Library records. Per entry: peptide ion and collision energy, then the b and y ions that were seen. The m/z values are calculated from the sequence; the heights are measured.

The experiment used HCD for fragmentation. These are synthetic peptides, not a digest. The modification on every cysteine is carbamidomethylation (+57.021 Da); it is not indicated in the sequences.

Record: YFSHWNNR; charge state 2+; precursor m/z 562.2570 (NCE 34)
175.119 | 11 y1; 289.162 | 7 y2;
311.139 | 11 b2; 363.675 | 58 y5^2;
403.205 | 30 y3; 407.191 | 37 y6^2;
480.725 | 20 y7^2; 535.230 | 3 b4;
589.284 | 100 y4; 726.343 | 34 y5;
813.375 | 85 y6; 960.443 | 13 y7

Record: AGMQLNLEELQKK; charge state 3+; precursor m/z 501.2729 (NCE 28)
129.066 | 14 b2; 147.113 | 6 y1;
260.106 | 17 b3; 275.208 | 7 y2;
388.165 | 4 b4; 403.266 | 3 y3;
444.263 | 5 y7^2; 501.285 | 36 y8^2;
516.350 | 7 y4; 557.827 | 60 y9^2;
615.292 | 4 b6; 621.856 | 66 y10^2;
645.393 | 17 y5; 687.376 | 53 y11^2;
715.887 | 100 y12^2; 728.376 | 1 b7;
774.436 | 20 y6; 887.520 | 12 y7;
1001.563 | 19 y8; 1114.647 | 11 y9

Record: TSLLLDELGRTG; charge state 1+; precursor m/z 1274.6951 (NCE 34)
302.171 | 21 b3; 333.188 | 5 y3;
390.210 | 7 y4; 415.255 | 15 b4;
503.294 | 39 y5; 528.339 | 6 b5;
632.336 | 100 y6; 643.366 | 5 b6;
747.363 | 9 y7; 772.409 | 9 b7;
973.531 | 5 y9; 1086.615 | 5 y10;
1098.615 | 15 b10; 1173.647 | 4 y11

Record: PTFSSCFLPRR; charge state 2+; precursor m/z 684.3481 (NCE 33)
175.119 | 100 y1; 199.108 | 33 b2;
346.176 | 10 b3; 428.273 | 18 y3;
433.208 | 7 b4; 468.248 | 5 y7^2;
511.764 | 7 y8^2; 585.298 | 22 y9^2;
635.822 | 31 y10^2; 688.425 | 6 y5;
848.456 | 5 y6; 935.488 | 7 y7;
1022.520 | 16 y8; 1169.588 | 8 y9;
1193.577 | 24 b10; 1270.636 | 7 y10